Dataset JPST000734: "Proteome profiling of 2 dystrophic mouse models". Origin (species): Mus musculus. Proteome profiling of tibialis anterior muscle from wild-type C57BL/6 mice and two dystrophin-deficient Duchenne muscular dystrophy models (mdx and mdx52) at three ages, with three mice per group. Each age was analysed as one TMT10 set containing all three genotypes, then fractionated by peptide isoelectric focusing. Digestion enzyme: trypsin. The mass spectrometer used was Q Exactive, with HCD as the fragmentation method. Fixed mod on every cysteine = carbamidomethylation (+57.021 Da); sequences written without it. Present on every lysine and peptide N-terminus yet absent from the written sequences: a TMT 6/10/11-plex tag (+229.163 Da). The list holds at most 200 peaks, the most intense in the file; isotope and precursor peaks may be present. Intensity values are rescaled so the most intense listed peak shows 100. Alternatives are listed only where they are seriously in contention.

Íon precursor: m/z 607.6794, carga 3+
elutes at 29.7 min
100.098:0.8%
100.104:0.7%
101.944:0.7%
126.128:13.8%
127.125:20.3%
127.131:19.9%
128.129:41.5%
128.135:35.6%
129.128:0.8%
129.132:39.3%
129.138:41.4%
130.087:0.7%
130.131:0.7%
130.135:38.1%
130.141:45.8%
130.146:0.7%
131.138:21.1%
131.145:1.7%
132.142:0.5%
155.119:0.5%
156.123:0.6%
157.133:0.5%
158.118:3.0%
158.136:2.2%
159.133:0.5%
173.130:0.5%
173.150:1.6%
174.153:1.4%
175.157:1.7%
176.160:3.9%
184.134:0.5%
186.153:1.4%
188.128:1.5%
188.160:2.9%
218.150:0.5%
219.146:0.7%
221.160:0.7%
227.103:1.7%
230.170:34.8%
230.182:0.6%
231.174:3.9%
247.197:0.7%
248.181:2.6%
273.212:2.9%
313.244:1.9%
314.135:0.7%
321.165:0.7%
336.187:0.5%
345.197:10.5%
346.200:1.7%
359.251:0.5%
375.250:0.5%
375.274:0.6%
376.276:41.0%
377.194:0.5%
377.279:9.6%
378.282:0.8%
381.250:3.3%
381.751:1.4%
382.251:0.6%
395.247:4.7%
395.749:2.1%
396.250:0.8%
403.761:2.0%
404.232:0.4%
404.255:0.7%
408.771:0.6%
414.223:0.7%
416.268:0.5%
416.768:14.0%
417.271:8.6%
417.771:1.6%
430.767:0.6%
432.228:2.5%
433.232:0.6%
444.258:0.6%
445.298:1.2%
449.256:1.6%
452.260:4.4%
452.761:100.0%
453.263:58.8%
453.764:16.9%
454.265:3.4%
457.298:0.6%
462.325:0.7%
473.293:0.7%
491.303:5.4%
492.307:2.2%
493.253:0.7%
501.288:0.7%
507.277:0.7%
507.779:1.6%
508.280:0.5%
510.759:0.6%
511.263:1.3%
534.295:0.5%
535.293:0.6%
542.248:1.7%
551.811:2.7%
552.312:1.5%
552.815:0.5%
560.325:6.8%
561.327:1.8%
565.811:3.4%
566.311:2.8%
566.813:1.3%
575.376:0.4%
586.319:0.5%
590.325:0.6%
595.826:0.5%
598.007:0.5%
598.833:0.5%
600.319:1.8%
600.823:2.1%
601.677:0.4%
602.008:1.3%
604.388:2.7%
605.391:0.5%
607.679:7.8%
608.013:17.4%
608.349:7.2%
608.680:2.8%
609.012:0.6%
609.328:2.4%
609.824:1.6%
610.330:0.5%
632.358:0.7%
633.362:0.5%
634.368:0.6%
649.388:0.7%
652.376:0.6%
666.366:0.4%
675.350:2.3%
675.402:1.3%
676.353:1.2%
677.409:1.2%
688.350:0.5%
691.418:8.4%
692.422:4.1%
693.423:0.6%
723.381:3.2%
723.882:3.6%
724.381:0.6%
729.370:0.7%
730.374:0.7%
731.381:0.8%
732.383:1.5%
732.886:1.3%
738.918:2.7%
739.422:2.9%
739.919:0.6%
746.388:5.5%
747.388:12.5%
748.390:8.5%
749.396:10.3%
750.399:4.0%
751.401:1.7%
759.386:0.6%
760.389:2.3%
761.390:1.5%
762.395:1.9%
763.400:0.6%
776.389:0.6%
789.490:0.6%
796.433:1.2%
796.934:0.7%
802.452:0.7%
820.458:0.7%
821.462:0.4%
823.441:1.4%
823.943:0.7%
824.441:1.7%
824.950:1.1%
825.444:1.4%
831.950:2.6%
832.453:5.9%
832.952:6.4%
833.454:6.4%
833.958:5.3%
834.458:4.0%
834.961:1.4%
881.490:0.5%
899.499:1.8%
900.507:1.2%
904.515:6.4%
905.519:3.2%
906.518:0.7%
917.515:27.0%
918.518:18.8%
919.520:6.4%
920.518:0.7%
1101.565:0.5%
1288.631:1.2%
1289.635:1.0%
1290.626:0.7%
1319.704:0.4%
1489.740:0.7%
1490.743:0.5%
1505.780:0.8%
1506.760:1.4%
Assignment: DSKDPESLDK - 99%
Elemental formula: C70[13C]12H136N15[15N]3O27; Calculated monoisotopic mass: 1820.0136 Da; Share of listed intensity explained: 76%; Backbone bonds with an ion: 9 of 9; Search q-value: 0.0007; Protein match: Microtubule-associated protein (Map4, A0A0G2JFH2); Measured neutral mass: 1820.016 Da
Identified fragments:
m/z 126.128: reporter
m/z 127.125: reporter
m/z 127.131: reporter
m/z 128.129: reporter
m/z 128.135: reporter
m/z 129.128: reporter
m/z 129.132: reporter
m/z 129.138: reporter
m/z 130.131: reporter
m/z 130.135: reporter
m/z 130.141: reporter
m/z 130.146: reporter
m/z 131.138: reporter
m/z 131.145: reporter
m/z 132.142: reporter M+1
m/z 227.103: internal PE
m/z 230.170: intact tag
m/z 231.174: intact tag M+1
m/z 314.135: internal PES
m/z 345.197: b1
m/z 346.200: b1 M+1
m/z 359.251: y1-NH3
m/z 376.276: y1
m/z 377.279: y1 M+1
m/z 378.282: y1 M+2
m/z 395.247: b3^2+
m/z 395.749: b3^2+ M+1
m/z 396.250: b3^2+ M+2
m/z 404.232: a2
m/z 414.223: b2-H2O
m/z 432.228: b2
m/z 433.232: b2 M+1
m/z 445.298: internal SK
m/z 452.761: b4^2+
m/z 453.263: b4^2+ M+1
m/z 453.764: b4^2+ M+2
m/z 454.265: b4^2+ M+3
m/z 473.293: y2-H2O
m/z 491.303: y2
m/z 492.307: y2 M+1
m/z 501.288: b5^2+
m/z 542.248: internal PESLD
m/z 560.325: internal SKD
m/z 561.327: internal SKD M+1
m/z 565.811: b6^2+
m/z 566.311: b6^2+ M+1
m/z 566.813: b6^2+ M+2
m/z 600.319: b7-H2O^2+
m/z 600.823: b7-H2O^2+ M+1
m/z 601.677: precursor-H2O^3+
m/z 602.008: precursor-NH3^3+
m/z 604.388: y3
m/z 605.391: y3 M+1
m/z 607.679: precursor^3+
m/z 609.328: b7^2+
m/z 691.418: y4
m/z 692.422: y4 M+1
m/z 693.423: y4 M+2
m/z 723.381: b9^2+
m/z 723.882: b9^2+ M+1
m/z 724.381: b9^2+ M+2
m/z 738.918: y9^2+
m/z 739.422: y9^2+ M+1
m/z 739.919: y9^2+ M+2
m/z 789.490: b3
m/z 802.452: y5-H2O
m/z 820.458: y5
m/z 821.462: y5 M+1
m/z 899.499: y6-H2O
m/z 900.507: y6-H2O M+1
m/z 904.515: b4
m/z 905.519: b4 M+1
m/z 906.518: b4 M+2
m/z 917.515: y6
m/z 918.518: y6 M+1
m/z 919.520: y6 M+2
m/z 920.518: y6 M+3